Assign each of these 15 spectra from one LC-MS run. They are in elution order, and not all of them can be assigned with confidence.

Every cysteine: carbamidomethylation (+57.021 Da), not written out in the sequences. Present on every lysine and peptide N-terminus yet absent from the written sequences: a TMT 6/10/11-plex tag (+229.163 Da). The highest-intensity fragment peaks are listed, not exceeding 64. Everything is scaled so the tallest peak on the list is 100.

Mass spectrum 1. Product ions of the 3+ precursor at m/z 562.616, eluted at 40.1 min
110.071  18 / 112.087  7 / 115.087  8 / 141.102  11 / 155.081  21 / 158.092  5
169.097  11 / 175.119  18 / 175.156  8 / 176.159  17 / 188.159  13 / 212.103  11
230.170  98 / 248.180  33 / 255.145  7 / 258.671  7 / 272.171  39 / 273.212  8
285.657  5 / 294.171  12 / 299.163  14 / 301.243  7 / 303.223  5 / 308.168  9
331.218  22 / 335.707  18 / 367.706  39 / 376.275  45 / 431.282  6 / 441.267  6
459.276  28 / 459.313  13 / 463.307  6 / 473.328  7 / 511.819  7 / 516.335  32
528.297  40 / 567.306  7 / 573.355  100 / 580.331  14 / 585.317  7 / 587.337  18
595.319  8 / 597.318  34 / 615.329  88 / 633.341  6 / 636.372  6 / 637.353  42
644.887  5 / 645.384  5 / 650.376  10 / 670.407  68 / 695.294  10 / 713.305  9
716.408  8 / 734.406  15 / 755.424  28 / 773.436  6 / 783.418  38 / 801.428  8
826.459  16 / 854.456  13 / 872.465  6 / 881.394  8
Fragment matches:
int PGG: 212.103
cleaved tag: 230.170
a1: 303.223
b1: 331.218
y5-CH4SO(2+): 335.707
y5(2+): 367.706
y1: 376.275
a2: 431.282
b2-H2O: 441.267
b2: 459.276
y2-CH4SO: 459.313
y3-CH4SO: 516.335
b3-H3PO4: 528.297
y4-CH4SO: 573.355
y3: 580.331
b4-H3PO4: 615.329
y4: 637.353
y5-CH4SO: 670.407
b4-H2O: 695.294
b4: 713.305
y5: 734.406
b6-H3PO4: 783.418
b7-H3PO4: 854.456
b6: 881.394
Ranked matches: {"TQS(+79.97)SPAAPGGM(+15.99)K": "medium, 75%", "TQSS(+79.97)PAAPGGM(+15.99)K": "very low, 25%"}
Too few site-determining ions to place the modification firmly.
Species: Homo sapiens

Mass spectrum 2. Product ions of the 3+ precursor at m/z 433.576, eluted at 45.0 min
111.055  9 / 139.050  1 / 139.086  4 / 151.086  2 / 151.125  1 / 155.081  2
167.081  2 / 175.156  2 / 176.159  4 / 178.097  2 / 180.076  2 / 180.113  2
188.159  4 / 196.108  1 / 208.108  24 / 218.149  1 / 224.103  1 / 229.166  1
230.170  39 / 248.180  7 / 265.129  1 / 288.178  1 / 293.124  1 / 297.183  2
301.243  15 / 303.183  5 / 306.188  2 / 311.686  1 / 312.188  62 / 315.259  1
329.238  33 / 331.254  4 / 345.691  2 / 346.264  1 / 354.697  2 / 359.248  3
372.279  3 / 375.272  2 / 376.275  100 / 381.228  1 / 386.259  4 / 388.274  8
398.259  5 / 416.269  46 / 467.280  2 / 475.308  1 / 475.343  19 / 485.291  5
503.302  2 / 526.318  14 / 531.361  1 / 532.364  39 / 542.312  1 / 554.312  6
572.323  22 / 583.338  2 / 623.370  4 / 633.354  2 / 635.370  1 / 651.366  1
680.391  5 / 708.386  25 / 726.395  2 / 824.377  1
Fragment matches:
int PG: 155.081
cleaved tag: 230.170
a1: 301.243
b1: 329.238
y1-NH3: 359.248
y1: 376.275
a2: 388.274
b2-H2O: 398.259
b2: 416.269
a3: 475.308
y2: 475.343
b3-H2O: 485.291
b3: 503.302
y3: 532.364
b4-H3PO4: 572.323
b6-H3PO4: 726.395
b6: 824.377
Ranked matches: {"VSSS(+79.97)PGVK": "high, 98%"}
Backbone bonds with an ion: 6 of 7
Species: Homo sapiens
Order taken from the database: S4-P5

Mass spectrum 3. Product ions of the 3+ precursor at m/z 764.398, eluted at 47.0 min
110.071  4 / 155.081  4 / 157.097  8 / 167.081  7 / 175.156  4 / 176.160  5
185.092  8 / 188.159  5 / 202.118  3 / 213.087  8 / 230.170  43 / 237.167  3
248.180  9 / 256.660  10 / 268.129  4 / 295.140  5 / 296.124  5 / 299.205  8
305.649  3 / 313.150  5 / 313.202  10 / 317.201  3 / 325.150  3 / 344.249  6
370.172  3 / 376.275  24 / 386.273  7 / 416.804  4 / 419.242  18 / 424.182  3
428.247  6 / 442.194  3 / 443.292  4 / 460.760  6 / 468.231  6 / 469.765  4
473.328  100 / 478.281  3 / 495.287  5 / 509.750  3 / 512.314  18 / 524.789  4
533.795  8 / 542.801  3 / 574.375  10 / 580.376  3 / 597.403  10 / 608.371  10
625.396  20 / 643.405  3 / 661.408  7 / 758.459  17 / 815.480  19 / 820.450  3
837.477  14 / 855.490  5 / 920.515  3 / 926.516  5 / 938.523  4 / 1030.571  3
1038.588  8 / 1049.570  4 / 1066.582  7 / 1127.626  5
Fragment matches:
int GP: 155.081
int PS-CO: 157.097
int PS-H2O: 167.081
int PS: 185.092
int PD: 213.087
cleaved tag: 230.170
y2(2+): 237.167
b3-H3PO4(2+): 256.660
int QPS-H2O: 295.140
b3(2+): 305.649
int QPS: 313.150
b4-H3PO4(2+): 313.202
int PSQG: 370.172
y1: 376.275
b1: 386.273
b6-H3PO4(2+): 419.242
int PDTQ: 442.194
b2: 443.292
b6(2+): 468.231
b7-H3PO4(2+): 469.765
y2: 473.328
b7-H2O(2+): 509.750
b3-H3PO4: 512.314
b8-H3PO4(2+): 533.795
y3: 574.375
b4-H3PO4: 625.396
y4: 661.408
y5: 758.459
y6: 815.480
b6-H3PO4: 837.477
y7-NH3: 926.516
b7-H3PO4: 938.523
y8: 1030.571
b8-H3PO4: 1066.582
y9: 1127.626
Ranked matches: {"RGS(+79.97)LPDTQPSQGPSTPK": "high, 99%"}
Backbone bonds with an ion: 12 of 16
Species: Homo sapiens
Order taken from the database: L4-D6, T7-Q8, S10-Q11

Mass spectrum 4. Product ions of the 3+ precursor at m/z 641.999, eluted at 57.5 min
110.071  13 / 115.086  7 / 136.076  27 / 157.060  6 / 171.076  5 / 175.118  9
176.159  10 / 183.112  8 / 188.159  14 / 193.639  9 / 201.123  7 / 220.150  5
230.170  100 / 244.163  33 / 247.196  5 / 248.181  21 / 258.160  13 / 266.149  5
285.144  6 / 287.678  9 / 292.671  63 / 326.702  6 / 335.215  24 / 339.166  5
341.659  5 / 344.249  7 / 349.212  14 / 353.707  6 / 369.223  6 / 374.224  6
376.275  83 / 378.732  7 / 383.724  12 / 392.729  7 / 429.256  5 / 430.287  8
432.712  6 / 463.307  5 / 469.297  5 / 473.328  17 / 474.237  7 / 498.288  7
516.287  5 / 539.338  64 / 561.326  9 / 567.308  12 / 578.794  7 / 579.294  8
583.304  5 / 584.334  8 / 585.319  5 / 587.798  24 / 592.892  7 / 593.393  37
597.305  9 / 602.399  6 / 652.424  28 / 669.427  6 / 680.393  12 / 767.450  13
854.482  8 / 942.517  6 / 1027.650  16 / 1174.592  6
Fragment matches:
imm. Y: 136.076
int LS-H2O: 183.112
b1(2+): 193.639
int LS: 201.123
cleaved tag: 230.170
b2(2+): 258.160
b3-H3PO4(2+): 292.671
b3(2+): 341.659
b4-H3PO4(2+): 349.212
y1: 376.275
b5-H3PO4(2+): 392.729
b5-H2O(2+): 432.712
b2-NH3: 498.288
y2: 539.338
b3-H3PO4: 584.334
b9-H3PO4(2+): 587.798
y3: 652.424
y4: 767.450
y5: 854.482
b9-H3PO4: 1174.592
Ranked matches: {"RES(+79.97)LSTSSDLYK": "high, 99%"}
Backbone bonds with an ion: 8 of 11
Species: Homo sapiens
Order taken from the database: L4-S7

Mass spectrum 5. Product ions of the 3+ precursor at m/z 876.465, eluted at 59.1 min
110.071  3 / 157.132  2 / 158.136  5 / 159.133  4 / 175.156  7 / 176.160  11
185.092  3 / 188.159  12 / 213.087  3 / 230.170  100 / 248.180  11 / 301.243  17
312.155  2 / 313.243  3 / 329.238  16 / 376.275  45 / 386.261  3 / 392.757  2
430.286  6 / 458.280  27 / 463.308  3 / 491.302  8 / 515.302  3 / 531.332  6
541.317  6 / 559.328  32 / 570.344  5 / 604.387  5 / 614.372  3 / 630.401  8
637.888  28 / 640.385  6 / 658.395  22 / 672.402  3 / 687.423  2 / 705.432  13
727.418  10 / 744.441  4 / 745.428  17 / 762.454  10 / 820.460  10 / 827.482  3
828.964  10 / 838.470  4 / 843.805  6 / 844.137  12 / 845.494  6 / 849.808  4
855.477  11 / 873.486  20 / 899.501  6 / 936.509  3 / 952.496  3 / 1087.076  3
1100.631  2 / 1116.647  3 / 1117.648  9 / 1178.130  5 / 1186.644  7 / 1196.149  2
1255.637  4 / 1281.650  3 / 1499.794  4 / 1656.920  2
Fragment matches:
int PS: 185.092
cleaved tag: 230.170
a1: 301.243
b1: 329.238
y1: 376.275
a2: 430.286
b2: 458.280
y2: 491.302
a3: 531.332
b3-H2O: 541.317
b3: 559.328
int PKD: 570.344
y3: 604.387
a4: 630.401
y7(2+): 637.888
b4-H2O: 640.385
b4: 658.395
y8-H3PO4(2+): 672.402
y4-H2O: 687.423
y4: 705.432
b5-H2O: 727.418
b5: 745.428
y5: 820.460
y11-H3PO4(2+): 828.964
parent-H3PO4(3+): 843.805
parent-H3PO4(3+) M+1: 844.137
a6: 845.494
b6-H2O: 855.477
b6: 873.486
int PKDTID: 899.501
y13-H3PO4(2+): 936.509
b10-H3PO4: 1255.637
y11-H3PO4: 1656.920
Ranked matches: {"VETVSQPSES(+79.97)PKDTIDK": "fairly high, 95%"}
Backbone bonds with an ion: 12 of 16
Species: Homo sapiens
Order taken from the database: P7-S10, P11-K12

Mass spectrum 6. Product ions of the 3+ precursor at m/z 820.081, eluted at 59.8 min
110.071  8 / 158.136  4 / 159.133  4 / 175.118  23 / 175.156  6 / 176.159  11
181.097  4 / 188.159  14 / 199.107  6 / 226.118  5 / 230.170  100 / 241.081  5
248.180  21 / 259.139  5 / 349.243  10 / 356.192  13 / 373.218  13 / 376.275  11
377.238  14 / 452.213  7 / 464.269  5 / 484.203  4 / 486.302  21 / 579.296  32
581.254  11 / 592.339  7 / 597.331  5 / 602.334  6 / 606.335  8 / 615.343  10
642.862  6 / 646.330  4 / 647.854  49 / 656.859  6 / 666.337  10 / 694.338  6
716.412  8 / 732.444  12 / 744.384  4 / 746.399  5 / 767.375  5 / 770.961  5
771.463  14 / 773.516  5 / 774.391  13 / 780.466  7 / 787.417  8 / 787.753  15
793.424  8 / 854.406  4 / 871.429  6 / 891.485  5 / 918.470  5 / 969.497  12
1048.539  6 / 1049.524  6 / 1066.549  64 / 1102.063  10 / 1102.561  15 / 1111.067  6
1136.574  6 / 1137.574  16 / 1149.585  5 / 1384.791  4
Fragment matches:
y1: 175.118
int PT-H2O: 181.097
int PT: 199.107
int PQ: 226.118
cleaved tag: 230.170
y2-NH3: 259.139
a1: 349.243
y3-NH3: 356.192
y3: 373.218
b1: 377.238
int PPQE: 452.213
b2: 464.269
int PQEE: 484.203
y4: 486.302
b3: 579.296
int PPQEE: 581.254
y5-H2O: 597.331
b7(2+): 606.335
y5: 615.343
b8-H3PO4(2+): 647.854
int PPQEEL: 694.338
y6: 744.384
b5: 767.375
parent-H3PO4(3+): 787.417
parent-H3PO4(3+) M+1: 787.753
b6: 854.406
y14-H3PO4(2+): 891.485
y8: 969.497
y9-H2O: 1048.539
y9-NH3: 1049.524
y9: 1066.549
y10-H3PO4: 1149.585
Ranked matches: {"FSDSTSKT(+79.97)PPQEELPTR": "high, 99%"}
Backbone bonds with an ion: 13 of 16
Species: Homo sapiens
Order taken from the database: S4-T5, P10-Q11, P15-T16

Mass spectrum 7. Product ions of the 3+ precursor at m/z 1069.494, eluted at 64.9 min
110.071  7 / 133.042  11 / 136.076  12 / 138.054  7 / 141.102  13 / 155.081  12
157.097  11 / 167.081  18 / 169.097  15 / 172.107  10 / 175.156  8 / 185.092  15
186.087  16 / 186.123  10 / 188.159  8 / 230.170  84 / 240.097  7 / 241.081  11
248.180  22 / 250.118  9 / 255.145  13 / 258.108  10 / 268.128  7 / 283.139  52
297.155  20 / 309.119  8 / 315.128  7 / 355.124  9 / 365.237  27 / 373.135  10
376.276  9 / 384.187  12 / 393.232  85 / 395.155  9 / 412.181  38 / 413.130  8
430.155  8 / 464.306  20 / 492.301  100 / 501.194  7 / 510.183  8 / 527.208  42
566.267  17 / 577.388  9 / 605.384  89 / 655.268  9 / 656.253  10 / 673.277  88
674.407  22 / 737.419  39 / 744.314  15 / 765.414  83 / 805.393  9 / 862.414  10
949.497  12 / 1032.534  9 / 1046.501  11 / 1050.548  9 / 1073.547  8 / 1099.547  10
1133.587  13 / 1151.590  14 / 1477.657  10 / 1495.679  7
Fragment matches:
imm. C(cam): 133.042
imm. Y: 136.076
int PA-CO: 141.102
int PG: 155.081
int PS-CO: 157.097
int PS-H2O: 167.081
int PA: 169.097
int PS: 185.092
int GQ: 186.087
cleaved tag: 230.170
int QE-H2O: 240.097
int QE: 258.108
int PGQ: 283.139
int PAQ: 297.155
int GQE: 315.128
a1: 365.237
y4-H2O: 373.135
b1: 393.232
int QPAD: 412.181
int GQED: 430.155
a2: 464.306
b2: 492.301
y5-H2O: 501.194
int PGQED: 527.208
a3: 577.388
b3: 605.384
y7-H2O: 655.268
y7-NH3: 656.253
y7: 673.277
a4: 737.419
y8: 744.314
b4: 765.414
b6: 949.497
b7-H2O: 1032.534
b7: 1050.548
b8-H2O: 1133.587
b8: 1151.590
y16-H2O: 1477.657
y16: 1495.679
Ranked matches: {"YVLCPSTTPS(+79.97)PAQPADRGSPAAPGQEDGA": "low, 60%", "YVLCPSTTPSPAQPADRGS(+79.97)PAAPGQEDGA": "very low, 25%", "other": "very low, 15%"}
Too few site-determining ions to place the modification firmly.
Species: Homo sapiens

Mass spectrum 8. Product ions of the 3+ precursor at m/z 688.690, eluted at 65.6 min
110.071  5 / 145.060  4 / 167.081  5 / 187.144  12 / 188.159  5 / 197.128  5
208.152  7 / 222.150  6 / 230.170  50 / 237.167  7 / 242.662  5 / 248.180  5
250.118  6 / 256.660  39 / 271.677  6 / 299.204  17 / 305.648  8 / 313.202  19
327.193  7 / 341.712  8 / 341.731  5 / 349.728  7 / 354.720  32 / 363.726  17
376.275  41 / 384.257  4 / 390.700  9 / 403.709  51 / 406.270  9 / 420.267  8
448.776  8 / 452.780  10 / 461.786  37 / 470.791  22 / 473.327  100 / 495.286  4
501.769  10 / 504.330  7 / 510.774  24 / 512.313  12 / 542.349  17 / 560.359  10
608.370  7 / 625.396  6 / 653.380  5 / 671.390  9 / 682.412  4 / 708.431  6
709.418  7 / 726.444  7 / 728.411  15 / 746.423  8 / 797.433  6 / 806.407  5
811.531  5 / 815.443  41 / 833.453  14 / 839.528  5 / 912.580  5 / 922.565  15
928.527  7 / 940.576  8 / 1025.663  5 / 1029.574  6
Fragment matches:
int SG: 145.060
b2(2+): 222.150
cleaved tag: 230.170
y2(2+): 237.167
b3-H3PO4(2+): 256.660
y3-H3PO4(2+): 271.677
b3(2+): 305.648
b4-H3PO4(2+): 313.202
b5-H3PO4(2+): 363.726
y1: 376.275
b5-H2O(2+): 403.709
b6-H3PO4(2+): 420.267
b7-H3PO4(2+): 470.791
y2: 473.327
b7-H2O(2+): 510.774
b3-H3PO4: 512.313
y3-H3PO4: 542.349
b4-H3PO4: 625.396
y4-H3PO4: 671.390
b5-H3PO4: 726.444
y5-H3PO4: 728.411
b5-H2O: 806.407
y6-H3PO4: 815.443
b6-H3PO4: 839.528
y7-H3PO4: 928.527
b7-H3PO4: 940.576
y8-H3PO4: 1029.574
Ranked matches: {"RGS(+79.97)LTLTISGES(+79.97)PK": "medium, 75%", "RGS(+79.97)LTLTIS(+79.97)GESPK": "very low, 20%"}
Too few site-determining ions to place the modification firmly.
Species: Homo sapiens

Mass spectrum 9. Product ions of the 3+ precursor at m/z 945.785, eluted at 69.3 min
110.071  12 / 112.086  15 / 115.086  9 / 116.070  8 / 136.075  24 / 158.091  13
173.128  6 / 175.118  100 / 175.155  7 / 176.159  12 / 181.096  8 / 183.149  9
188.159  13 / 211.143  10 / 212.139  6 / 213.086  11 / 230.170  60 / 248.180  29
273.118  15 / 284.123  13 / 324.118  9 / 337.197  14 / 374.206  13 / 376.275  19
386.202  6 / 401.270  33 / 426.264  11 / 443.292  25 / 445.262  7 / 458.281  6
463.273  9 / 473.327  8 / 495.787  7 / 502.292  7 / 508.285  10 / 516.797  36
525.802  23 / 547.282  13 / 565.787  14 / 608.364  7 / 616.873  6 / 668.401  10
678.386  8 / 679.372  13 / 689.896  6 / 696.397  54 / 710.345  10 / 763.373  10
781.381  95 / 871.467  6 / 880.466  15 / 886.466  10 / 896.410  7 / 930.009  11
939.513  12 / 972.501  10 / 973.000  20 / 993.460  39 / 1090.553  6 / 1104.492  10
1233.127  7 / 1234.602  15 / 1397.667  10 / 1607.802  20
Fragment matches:
imm. R-NH3: 112.086
imm. Y: 136.075
y1-NH3: 158.091
y1: 175.118
int PL-CO: 183.149
int PL: 211.143
int PD: 213.086
cleaved tag: 230.170
y2-NH3: 273.118
int PDA: 284.123
int PLY: 374.206
y3-NH3: 386.202
b2-NH3: 426.264
b2: 443.292
y5: 547.282
b8-H3PO4(2+): 565.787
b5-H3PO4: 696.397
y6: 710.345
y7-H2O: 763.373
y7: 781.381
y8: 896.410
y17-H3PO4(2+): 972.501
y17-H3PO4(2+) M+1: 973.000
y9: 993.460
y10-NH3: 1104.492
y11: 1234.602
y12: 1397.667
y14: 1607.802
Ranked matches: {"GRPSS(+79.97)PRT(+79.97)PLYLQPDAYGSLDR": "fairly high, 90%", "GRPS(+79.97)SPRT(+79.97)PLYLQPDAYGSLDR": "very low, 5%"}
Too few site-determining ions to place the modification firmly.
Backbone bonds with an ion: 10 of 21
Species: Homo sapiens
Order taken from the database: G1-R2, P3-T8, P9-L10, L12-Q13, G18-D21

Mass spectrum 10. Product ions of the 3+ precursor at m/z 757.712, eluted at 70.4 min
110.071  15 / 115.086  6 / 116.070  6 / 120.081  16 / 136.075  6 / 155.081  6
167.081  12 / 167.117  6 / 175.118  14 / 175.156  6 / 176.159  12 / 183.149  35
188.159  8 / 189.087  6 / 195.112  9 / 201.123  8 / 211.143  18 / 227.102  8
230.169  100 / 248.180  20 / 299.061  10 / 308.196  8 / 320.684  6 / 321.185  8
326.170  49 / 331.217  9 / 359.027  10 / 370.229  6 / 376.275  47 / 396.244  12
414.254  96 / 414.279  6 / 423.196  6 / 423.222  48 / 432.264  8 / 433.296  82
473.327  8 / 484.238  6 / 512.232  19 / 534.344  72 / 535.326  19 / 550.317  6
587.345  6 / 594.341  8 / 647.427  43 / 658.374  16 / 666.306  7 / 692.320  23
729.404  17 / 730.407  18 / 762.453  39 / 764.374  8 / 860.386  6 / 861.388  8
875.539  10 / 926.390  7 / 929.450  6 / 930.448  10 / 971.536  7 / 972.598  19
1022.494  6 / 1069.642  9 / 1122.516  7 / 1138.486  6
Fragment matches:
int PP-CO: 167.117
int PL-CO: 183.149
int PP: 195.112
int PL: 211.143
int EP: 227.102
cleaved tag: 230.169
int PPL: 308.196
int PLD: 326.170
b1: 331.217
y1: 376.275
b2-H3PO4: 414.254
int PPLD: 423.222
y2: 433.296
a2: 484.238
b2: 512.232
y3: 534.344
y8(2+): 535.326
y4: 647.427
b4-H2O: 692.320
y5: 762.453
y6: 875.539
b6-H2O: 926.390
y7: 972.598
y8: 1069.642
b8-CH4SO: 1138.486
Ranked matches: {"TT(+79.97)PTM(+15.99)SEEPPLDLTGK": "fairly high, 95%"}
Backbone bonds with an ion: 10 of 15
Species: Homo sapiens
Order taken from the database: P3-E8

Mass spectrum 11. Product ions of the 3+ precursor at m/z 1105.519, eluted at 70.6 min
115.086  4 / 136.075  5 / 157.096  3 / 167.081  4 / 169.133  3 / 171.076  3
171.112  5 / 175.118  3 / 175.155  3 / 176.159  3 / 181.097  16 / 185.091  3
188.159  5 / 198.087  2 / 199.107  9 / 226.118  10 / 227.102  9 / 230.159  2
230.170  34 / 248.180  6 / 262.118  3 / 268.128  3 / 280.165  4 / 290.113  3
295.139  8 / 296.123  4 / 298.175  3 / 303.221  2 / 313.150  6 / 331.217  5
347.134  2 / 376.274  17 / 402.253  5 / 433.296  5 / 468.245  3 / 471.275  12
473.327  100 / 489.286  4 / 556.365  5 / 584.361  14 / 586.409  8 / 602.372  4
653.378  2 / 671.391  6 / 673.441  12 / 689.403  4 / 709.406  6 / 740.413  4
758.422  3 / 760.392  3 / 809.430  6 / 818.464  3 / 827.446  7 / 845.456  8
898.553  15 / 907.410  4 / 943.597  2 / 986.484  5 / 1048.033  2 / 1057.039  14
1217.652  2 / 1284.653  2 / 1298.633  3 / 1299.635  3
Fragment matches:
imm. Y: 136.075
int VG: 157.096
int PS-H2O: 167.081
int TP-CO: 171.112
int TP-H2O: 181.097
int PS: 185.091
int TP: 199.107
int PQ: 226.118
cleaved tag: 230.170
int PTV-H2O: 280.165
int PQS-H2O: 295.139
int PTV: 298.175
a1: 303.221
int PQS: 313.150
b1: 331.217
y1: 376.274
b2: 402.253
b3-H2O: 471.275
y2: 473.327
b3: 489.286
b4-H2O: 584.361
y3: 586.409
b4: 602.372
b5-H2O: 671.391
y4: 673.441
b5: 689.403
b6-H2O: 758.422
b7-H3PO4: 845.456
y6: 898.553
Ranked matches: {"TASISSS(+79.97)PSEGTPTVGSYGCT(+79.97)PQSLPK": "very low, 25%", "TASISSS(+79.97)PSEGT(+79.97)PTVGSYGCTPQSLPK": "very low, 15%", "TASISS(+79.97)SPSEGTPTVGSYGCT(+79.97)PQSLPK": "very low, 10%", "TASISS(+79.97)SPSEGT(+79.97)PTVGSYGCTPQSLPK": "very low, 5%", "other": "low, 45%"}
Too few site-determining ions to place the modification firmly.

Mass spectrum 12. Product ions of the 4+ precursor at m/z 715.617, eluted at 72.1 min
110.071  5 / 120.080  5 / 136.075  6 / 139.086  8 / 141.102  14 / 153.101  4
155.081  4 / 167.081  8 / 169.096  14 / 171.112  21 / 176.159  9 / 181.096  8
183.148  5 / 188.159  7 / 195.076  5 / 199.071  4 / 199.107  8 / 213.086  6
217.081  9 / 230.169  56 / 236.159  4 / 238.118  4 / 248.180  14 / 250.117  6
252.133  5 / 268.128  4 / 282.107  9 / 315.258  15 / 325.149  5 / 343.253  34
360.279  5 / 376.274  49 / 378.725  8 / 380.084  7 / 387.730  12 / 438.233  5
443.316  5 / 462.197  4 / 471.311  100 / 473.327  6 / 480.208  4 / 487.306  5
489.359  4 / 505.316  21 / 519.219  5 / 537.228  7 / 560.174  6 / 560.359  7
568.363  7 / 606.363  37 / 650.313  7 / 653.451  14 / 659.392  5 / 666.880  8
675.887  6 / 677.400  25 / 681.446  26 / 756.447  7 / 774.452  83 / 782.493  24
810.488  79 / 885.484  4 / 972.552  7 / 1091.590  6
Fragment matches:
int PA-CO: 141.102
int PA: 169.096
int GL: 171.112
int PT-H2O: 181.096
int SE-H2O: 199.071
int PT: 199.107
int PD: 213.086
int SE: 217.081
cleaved tag: 230.169
a1: 315.258
b1: 343.253
y1: 376.274
y5-H2O(2+): 378.725
int PDS(+79.97): 380.084
y5(2+): 387.730
a2: 443.316
b2: 471.311
y2-H2O: 487.306
y2: 505.316
b3: 568.363
y3: 606.363
a4: 653.451
y4-H2O: 659.392
y4: 677.400
b4: 681.446
y5-H2O: 756.447
y5: 774.452
a5: 782.493
b5: 810.488
y7: 972.552
b8-H3PO4: 1091.590
Ranked matches: {"IQPLEPDS(+79.97)PTGLSENPTPATEK": "fairly high, 85%", "IQPLEPDSPTGLS(+79.97)ENPTPATEK": "very low, 5%"}
Too few site-determining ions to place the modification firmly.
Backbone bonds with an ion: 11 of 21
Species: Homo sapiens
Order taken from the database: P6-N15, P16-T17

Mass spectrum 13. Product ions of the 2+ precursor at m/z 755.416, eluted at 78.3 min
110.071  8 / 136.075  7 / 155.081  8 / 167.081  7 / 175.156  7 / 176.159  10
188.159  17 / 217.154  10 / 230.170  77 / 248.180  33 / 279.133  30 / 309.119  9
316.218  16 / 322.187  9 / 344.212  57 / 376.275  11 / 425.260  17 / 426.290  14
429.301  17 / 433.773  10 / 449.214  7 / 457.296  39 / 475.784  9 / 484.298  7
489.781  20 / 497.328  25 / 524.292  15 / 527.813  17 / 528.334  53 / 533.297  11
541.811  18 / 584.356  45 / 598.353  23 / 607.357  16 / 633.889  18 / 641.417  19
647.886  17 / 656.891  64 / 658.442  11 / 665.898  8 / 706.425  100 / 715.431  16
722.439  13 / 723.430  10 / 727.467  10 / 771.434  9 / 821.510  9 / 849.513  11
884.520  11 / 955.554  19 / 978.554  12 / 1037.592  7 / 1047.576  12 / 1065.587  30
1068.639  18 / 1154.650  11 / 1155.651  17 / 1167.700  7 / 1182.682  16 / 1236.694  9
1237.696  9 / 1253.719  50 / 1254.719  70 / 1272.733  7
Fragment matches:
y2: 217.154
cleaved tag: 230.170
a1: 316.218
b1: 344.212
a2: 429.301
b6-H2O(2+): 433.773
b2: 457.296
b3: 528.334
b8-H3PO4(2+): 541.811
b9-H3PO4(2+): 598.353
b4: 641.417
b10-H3PO4(2+): 647.886
parent-H3PO4(2+): 706.425
y7-H3PO4: 771.434
y8-H3PO4: 884.520
y9-H3PO4: 955.554
y10-H3PO4: 1068.639
Ranked matches: {"NLALSRES(+79.97)LVV": "medium, 75%", "NLALS(+79.97)RESLVV": "very low, 20%"}
Too few site-determining ions to place the modification firmly.
Species: Homo sapiens

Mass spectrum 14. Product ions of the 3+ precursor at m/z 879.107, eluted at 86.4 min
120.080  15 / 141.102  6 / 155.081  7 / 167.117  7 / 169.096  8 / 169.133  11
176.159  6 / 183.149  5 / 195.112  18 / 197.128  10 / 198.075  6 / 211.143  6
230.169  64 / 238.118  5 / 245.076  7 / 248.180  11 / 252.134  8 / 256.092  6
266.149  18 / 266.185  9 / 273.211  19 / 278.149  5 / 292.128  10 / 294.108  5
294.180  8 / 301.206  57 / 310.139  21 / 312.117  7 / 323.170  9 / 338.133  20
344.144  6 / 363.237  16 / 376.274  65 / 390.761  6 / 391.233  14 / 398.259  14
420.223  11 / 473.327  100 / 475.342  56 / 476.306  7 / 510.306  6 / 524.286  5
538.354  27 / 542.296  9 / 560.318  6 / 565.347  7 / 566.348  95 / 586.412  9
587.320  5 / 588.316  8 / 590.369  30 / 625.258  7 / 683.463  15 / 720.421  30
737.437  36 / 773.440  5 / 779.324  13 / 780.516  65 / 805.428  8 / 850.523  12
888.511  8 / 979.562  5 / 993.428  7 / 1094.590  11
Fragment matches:
imm. F: 120.080
int PA-CO: 141.102
int PG: 155.081
int PP-CO: 167.117
int PA: 169.096
int PP: 195.112
cleaved tag: 230.169
int DE: 245.076
int PGP: 252.134
int PPA: 266.149
a1: 273.211
b1: 301.206
int PAPG: 323.170
int EVD: 344.144
y1: 376.274
b2: 398.259
int PPAPG: 420.223
y2: 475.342
a4: 538.354
b4: 566.348
y3: 590.369
b6: 720.421
y4: 737.437
y5: 850.523
b8: 888.511
y6: 979.562
y7: 1094.590
Ranked matches: {"APPAPGPAS(+79.97)GGSGEVDELFDVK": "medium, 75%", "APPAPGPASGGS(+79.97)GEVDELFDVK": "very low, 20%"}
Too few site-determining ions to place the modification firmly.
Species: Homo sapiens

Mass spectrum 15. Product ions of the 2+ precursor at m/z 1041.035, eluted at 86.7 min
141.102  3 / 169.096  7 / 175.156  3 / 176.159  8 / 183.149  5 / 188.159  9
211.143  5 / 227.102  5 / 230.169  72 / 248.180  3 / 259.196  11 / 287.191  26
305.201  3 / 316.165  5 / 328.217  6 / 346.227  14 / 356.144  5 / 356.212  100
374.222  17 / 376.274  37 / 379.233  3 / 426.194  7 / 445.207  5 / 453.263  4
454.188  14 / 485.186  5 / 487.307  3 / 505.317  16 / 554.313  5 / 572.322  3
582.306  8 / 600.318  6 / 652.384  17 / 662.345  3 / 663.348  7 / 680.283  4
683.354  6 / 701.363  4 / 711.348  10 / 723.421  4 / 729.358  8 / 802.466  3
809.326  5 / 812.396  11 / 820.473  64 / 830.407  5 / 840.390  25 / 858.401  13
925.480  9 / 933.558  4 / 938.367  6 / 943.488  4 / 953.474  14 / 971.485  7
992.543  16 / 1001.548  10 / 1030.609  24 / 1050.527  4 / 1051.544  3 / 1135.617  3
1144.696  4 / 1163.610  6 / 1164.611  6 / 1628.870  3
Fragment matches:
int PA-CO: 141.102
int PA: 169.096
int LP-CO: 183.149
int LP: 211.143
int PE: 227.102
cleaved tag: 230.169
a1: 259.196
b1: 287.191
int PAF: 316.165
int PEE: 356.144
b2-H3PO4: 356.212
y1: 376.274
int PLPA: 379.233
a2: 426.194
int PAFE: 445.207
b3-H3PO4: 453.263
b2: 454.188
int PEEE: 485.186
y2-H2O: 487.307
y2: 505.317
b4-H3PO4: 582.306
y3: 652.384
b4: 680.283
b5-H3PO4: 711.348
y4: 723.421
y5-H2O: 802.466
b5: 809.326
y5: 820.473
b6-H3PO4: 840.390
y6: 933.558
b6: 938.367
b7-H3PO4: 953.474
y7: 1030.609
b8-H3PO4: 1050.527
b9-H3PO4: 1163.610
b9-H3PO4 M+1: 1164.611
Ranked matches: {"GS(+79.97)PEEELPLPAFEK": "high, 99%"}
Backbone bonds with an ion: 12 of 13
Species: Homo sapiens
Order taken from the database: P3-E4

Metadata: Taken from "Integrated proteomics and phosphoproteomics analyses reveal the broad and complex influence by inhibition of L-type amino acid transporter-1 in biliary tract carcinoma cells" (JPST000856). The sample comes from Homo sapiens. Sample details: strain: KKU-213; material: biliary tract cancer cells; extract: IMAC phosphopeptide enrichment. Digestion protease: trypsin. The peptides were measured on Q Exactive.